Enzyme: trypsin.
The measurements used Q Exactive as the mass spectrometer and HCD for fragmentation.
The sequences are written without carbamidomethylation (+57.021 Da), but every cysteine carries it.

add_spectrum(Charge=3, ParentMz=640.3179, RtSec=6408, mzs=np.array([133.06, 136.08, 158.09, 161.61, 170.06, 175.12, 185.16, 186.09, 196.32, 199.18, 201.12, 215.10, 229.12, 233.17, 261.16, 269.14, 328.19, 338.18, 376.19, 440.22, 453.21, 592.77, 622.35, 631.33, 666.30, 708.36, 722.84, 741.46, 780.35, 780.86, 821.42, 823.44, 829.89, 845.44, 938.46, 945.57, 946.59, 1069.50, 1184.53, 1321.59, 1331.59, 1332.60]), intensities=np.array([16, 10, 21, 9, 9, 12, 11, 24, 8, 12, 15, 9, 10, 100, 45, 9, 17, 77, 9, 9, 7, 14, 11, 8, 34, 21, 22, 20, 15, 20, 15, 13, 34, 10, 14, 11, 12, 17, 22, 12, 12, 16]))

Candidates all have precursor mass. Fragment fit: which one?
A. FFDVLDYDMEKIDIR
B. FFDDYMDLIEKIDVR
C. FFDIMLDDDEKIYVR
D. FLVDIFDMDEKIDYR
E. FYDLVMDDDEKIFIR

(D)
b and y ion matches: 1 for A, 1 for B, 1 for C, 14 for D and 1 for E.

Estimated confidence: 90%
Peaks accounted for: 136.08 imm(Y), 158.09 y1-NH3, 175.12 y1, 201.12 int DI-CO, 215.10 int VD, 229.12 int DI, 233.17 a2, 261.16 b2, 328.19 int LVD, 338.18 y2, 376.19 int DIF, 453.21 y3, 592.77 y9++, 666.30 y10++, 722.84 y11++, 780.35 y12++, 780.86 y12++ iso1, 823.44 y6, 829.89 y13++, 938.46 y7, 1069.50 y8, 1184.53 y9, 1331.59 y10